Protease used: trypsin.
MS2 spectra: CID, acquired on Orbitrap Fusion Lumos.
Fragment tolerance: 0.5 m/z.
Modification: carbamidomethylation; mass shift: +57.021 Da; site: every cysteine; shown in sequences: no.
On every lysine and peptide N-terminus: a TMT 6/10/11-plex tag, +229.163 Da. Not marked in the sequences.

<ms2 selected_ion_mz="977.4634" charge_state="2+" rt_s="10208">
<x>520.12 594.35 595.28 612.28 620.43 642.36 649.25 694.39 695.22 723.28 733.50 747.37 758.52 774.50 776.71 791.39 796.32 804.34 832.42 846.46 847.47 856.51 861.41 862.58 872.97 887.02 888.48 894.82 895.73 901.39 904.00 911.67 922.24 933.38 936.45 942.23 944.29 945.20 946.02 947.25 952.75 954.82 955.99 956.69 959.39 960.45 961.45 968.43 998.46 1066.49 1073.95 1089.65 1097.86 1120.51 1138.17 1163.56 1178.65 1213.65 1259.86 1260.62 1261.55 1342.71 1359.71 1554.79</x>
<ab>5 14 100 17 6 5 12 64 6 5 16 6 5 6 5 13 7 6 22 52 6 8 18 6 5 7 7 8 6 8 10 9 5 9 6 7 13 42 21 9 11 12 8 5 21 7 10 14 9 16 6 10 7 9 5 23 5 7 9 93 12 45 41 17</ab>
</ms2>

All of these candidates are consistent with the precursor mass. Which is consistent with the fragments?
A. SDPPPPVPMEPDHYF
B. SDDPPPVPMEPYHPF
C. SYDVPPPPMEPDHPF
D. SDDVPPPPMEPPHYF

C
Matched b and y ions per candidate: 2 for A, 4 for B, 14 for C and 1 for D.

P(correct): 0.99
Annotation:
612.28 y5
1066.49 y9
1163.56 y10
1260.62 y11
1359.71 y12
595.28 b3
694.39 b4
791.39 b5
888.48 b6
1213.65 b9
1342.71 b10
1554.79 b12
846.46 b13²⁺
594.35 y5-H2O
723.28 y6-H2O
968.43 precursor-H2O²⁺
695.22 b4 13C
1261.55 y11 13C